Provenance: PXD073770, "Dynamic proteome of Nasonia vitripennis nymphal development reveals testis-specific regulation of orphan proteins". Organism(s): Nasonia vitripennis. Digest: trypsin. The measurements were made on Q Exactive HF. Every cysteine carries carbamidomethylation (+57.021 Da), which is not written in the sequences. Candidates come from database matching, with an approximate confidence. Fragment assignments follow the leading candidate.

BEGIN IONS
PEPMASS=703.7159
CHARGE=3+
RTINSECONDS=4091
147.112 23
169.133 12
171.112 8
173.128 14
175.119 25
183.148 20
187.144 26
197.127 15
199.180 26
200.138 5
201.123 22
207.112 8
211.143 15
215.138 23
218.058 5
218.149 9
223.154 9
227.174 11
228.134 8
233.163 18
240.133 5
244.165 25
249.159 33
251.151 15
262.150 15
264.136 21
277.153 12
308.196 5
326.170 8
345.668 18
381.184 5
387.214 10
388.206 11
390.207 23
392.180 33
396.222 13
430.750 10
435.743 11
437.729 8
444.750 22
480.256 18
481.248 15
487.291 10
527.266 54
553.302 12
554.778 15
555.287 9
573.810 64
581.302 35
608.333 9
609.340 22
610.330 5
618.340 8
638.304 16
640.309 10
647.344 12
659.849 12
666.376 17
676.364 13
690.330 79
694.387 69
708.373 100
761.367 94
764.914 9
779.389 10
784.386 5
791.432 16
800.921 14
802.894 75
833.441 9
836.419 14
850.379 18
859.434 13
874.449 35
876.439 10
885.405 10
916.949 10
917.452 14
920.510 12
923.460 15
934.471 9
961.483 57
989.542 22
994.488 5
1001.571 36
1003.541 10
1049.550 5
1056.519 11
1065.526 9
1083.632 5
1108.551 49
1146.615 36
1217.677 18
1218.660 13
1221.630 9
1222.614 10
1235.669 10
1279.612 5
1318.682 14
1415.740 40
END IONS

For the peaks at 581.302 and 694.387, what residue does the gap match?
A difference of 113.085 is observed; it matches leucine or isoleucine (L/I), residue mass 113.084.

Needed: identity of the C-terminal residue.
Residue: arginine (R).

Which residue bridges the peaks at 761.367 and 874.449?
Delta = 113.082; match: leucine or isoleucine (L/I) (residue mass 113.084).

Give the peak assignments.
173.13 = int SL-CO, 175.12 = y1, 183.15 = int LP-CO, 187.14 = a2, 197.13 = b2-H2O, 201.12 = int SL, 211.14 = int LP, 215.14 = b2, 223.15 = int HL-CO, 244.17 = a3, 251.15 = int HL, 262.15 = y2, 264.14 = y4(2+), 308.20 = int LPP, 345.67 = y5(2+), 381.18 = y6(2+), 387.21 = b8-H2O(2+), 390.21 = y3, 396.22 = b8(2+), 435.74 = b9-H2O(2+), 437.73 = y7(2+), 444.75 = b9(2+), 481.25 = y8(2+), 527.27 = y4, 554.78 = y9(2+), 581.30 = b6, 609.34 = b12-H2O(2+), 618.34 = b12(2+), 659.85 = y11(2+), 690.33 = y5, 694.39 = b7, 708.37 = y12(2+), 761.37 = y6, 764.91 = y13(2+), 791.43 = b8, 833.44 = y14(2+), 874.45 = y7, 961.48 = y8, 1001.57 = b10, 1108.55 = y9, 1217.68 = b12-H2O, 1221.63 = y10, 1235.67 = b12, 1318.68 = y11, 1415.74 = y12

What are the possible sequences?
  LTGTAHLPPIFSLAYHQSR 99%